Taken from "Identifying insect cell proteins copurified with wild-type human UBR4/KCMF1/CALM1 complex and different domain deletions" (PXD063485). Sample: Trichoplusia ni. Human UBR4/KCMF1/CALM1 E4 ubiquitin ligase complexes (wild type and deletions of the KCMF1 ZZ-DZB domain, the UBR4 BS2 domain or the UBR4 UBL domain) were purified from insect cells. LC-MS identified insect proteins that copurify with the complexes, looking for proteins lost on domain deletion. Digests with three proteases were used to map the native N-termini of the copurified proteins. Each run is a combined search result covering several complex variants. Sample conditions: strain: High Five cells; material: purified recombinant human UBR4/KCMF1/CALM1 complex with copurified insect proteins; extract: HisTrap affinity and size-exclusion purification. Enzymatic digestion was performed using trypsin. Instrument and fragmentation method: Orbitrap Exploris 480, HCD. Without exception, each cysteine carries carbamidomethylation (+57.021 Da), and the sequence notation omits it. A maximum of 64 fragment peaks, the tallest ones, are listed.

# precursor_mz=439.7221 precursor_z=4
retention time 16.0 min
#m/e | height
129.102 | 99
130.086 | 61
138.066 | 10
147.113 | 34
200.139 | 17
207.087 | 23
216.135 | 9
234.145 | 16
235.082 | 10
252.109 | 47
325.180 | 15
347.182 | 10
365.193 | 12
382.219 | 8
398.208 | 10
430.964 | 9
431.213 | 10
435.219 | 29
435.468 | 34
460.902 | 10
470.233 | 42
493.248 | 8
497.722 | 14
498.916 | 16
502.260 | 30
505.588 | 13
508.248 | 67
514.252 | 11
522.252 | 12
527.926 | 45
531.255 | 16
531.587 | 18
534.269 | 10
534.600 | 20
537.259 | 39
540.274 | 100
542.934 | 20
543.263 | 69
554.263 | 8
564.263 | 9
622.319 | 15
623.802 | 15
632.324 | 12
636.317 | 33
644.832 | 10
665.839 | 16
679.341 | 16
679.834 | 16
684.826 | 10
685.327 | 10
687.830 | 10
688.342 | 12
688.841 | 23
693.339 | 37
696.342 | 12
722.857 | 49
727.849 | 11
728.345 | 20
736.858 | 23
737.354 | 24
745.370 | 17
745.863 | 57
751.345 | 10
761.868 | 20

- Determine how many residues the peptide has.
  14 residues long.

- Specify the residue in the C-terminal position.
  Lysine, symbol K.

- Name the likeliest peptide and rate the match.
  * HNLQRINCRSENSK (almost certain)

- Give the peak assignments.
  y1-H2O = 129.10; y1-NH3 = 130.09; y1 = 147.11; y2-H2O = 216.14; y2 = 234.15; b2-NH3 = 235.08; b2 = 252.11; b5 2+ = 325.18; b3-H2O = 347.18; b3 = 365.19; b9 3+ = 398.21; p-H2O 4+ = 435.22; p-NH3 4+ = 435.47; b11 3+ = 470.23; b4 = 493.25; y8 2+ = 497.72; y12 3+ = 502.26; b12 3+ = 508.25; b13 3+ = 537.26; y13 3+ = 540.27; y9 2+ = 554.26; y5 = 564.26; y10-NH3 2+ = 623.80; y11-NH3 2+ = 687.83; y11 2+ = 696.34; b12 2+ = 761.87

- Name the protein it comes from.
  Beta-TrCP (LOC113492310, A0A7E5VBA0), residues 194 to 207.

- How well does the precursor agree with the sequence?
  The error is -0.1 ppm, given a calculated m/z of 439.7221.

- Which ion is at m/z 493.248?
  For m/z 493.248, the assignment is b4: the first 4 residues (HNLQ), charge 1+.